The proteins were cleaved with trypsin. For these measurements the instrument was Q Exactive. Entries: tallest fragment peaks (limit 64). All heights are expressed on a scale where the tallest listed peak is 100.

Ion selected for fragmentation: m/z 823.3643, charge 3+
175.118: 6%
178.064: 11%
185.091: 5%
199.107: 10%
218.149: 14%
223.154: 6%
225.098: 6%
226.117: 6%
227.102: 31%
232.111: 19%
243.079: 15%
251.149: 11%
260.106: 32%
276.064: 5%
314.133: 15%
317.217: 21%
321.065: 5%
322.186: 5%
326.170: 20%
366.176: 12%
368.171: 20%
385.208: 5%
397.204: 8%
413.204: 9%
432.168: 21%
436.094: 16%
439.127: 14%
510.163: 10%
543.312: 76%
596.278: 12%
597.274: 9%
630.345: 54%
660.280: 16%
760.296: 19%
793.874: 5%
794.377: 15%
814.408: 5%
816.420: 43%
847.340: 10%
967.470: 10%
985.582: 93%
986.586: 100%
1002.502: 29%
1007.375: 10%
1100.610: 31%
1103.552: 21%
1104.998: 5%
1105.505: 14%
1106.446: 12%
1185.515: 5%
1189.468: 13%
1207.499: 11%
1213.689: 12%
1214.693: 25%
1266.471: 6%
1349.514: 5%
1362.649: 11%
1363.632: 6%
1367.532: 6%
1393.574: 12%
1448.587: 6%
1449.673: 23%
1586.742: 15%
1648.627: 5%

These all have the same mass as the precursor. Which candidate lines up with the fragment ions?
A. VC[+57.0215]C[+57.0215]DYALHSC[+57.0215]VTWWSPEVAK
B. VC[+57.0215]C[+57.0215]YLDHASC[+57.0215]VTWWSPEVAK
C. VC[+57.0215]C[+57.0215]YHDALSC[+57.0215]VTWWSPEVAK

VC[+57.0215]C[+57.0215]DYALHSC[+57.0215]VTWWSPEVAK, listed as A. Matched b and y ions stand at 16 for A, 13 for B and 13 for C.

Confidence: secure
Annotated peaks: 218.149 y2; 317.217 y3; 543.312 y5; 630.345 y6; 816.420 y7; 1002.502 y8; 1103.552 y9; 1362.649 y11; 1449.673 y12; 1586.742 y13; 793.874 y13(2+); 967.470 y16(2+); 1104.998 y18(2+); 260.106 b2; 1106.446 b9; 1266.471 b10; 1448.587 b12-H2O; 232.111 a2; 314.133 int(SPE); 322.186 int(ALH); 326.170 int(PEV); 413.204 int(SPEV); 436.094 int(C[+57.0215]C[+57.0215]D); 439.127 int(C[+57.0215]DY); 510.163 int(C[+57.0215]DYA); 1105.505 y18(2+) 13C